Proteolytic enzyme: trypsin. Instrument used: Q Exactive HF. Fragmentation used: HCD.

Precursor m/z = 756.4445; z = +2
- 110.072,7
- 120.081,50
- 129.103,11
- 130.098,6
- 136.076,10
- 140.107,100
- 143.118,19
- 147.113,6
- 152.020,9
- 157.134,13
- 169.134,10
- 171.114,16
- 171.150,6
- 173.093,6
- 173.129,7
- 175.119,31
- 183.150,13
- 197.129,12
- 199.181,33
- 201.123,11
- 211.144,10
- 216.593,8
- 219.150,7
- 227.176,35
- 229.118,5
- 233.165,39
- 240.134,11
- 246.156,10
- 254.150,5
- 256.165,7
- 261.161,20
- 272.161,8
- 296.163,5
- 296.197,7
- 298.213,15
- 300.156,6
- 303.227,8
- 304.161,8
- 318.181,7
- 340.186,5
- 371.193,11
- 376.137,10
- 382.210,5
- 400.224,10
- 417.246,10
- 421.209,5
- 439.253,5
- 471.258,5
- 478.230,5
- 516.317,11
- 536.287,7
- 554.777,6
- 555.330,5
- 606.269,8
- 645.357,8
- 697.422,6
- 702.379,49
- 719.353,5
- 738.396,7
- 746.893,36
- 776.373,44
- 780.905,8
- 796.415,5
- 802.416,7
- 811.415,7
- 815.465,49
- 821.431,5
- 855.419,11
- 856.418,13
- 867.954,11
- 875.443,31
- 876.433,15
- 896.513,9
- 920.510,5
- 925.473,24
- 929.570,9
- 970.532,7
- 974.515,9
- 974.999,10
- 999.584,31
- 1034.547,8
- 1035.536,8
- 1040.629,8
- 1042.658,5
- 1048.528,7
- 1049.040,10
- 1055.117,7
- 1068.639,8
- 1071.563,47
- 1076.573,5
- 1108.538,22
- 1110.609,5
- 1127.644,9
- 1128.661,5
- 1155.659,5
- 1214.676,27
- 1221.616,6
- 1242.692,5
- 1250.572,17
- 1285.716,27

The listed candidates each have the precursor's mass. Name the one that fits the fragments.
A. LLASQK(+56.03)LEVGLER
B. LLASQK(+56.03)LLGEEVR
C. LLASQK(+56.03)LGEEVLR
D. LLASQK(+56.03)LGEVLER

D = LLASQK(+56.03)LGEVLER. Matched fragment ions of the b and y series: 12 for A, 11 for B, 12 for C and 14 for D.

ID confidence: fairly high
Interpreted peaks: 815.465 -> y7+ | 702.379 -> y6+ | 227.176 -> b2+ | 199.181 -> a2+ | 999.584 -> y8+ | 175.119 -> y1+ | 1285.716 -> y11+ | 1214.676 -> y10+ | 298.213 -> b3+ | 516.317 -> y4+ | 400.224 -> y3-NH3+ | 417.246 -> y3+ | 1127.644 -> y9+ | 272.161 -> internal-LAS | 645.357 -> y5+ | 304.161 -> y2+ | 697.422 -> b6+ | 300.156 -> internal-LGE | 254.150 -> internal-LAS-H2O | 471.258 -> internal-ASQK(+56.03) | 1110.609 -> y9-NH3+